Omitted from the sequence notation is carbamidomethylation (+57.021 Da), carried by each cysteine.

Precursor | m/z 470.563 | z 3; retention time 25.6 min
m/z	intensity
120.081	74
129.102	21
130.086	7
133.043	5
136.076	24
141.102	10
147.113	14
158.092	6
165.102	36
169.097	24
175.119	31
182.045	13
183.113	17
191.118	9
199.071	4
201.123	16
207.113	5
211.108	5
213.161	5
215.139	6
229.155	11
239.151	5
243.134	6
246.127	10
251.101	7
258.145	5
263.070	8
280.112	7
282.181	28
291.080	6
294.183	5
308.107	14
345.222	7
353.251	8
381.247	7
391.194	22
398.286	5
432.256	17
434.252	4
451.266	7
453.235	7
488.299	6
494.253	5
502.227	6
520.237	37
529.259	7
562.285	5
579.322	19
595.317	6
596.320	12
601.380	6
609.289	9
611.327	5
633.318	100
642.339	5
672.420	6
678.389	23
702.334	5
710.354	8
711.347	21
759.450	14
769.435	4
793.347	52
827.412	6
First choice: KLECGNVDEAFK (99%)
Theoretical neutral mass: 1408.6657 Da; Matched intensity: 22%; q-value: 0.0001; Protein: Aldehyde oxidase 1 (Aox1, O54754); Residues: 717-728; Observed mass: 1408.667 Da; Stretches of unproven order: K1-E3, C4-N6
Ions assigned:
| m/z | ion |
|---|---|
| 120.081 | immonium F |
| 520.237 | y9++ |
| 129.102 | y1-H2O |
| 183.113 | y3++ |
| 147.113 | y1 |
| 609.289 | y5 |
| 130.086 | y1-NH3 |
| 133.043 | immonium C(cam) |
| 494.253 | y4 |
| 294.183 | y2 |
| 702.334 | b6 |

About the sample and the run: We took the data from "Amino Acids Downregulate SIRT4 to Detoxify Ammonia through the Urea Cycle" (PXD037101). Species sampled: Mus musculus. Sample conditions: material: liver; extract: carbamyl-lysine peptide immunoenrichment. For digestion, trypsin was used. Run on Orbitrap Fusion Lumos, fragmented with HCD.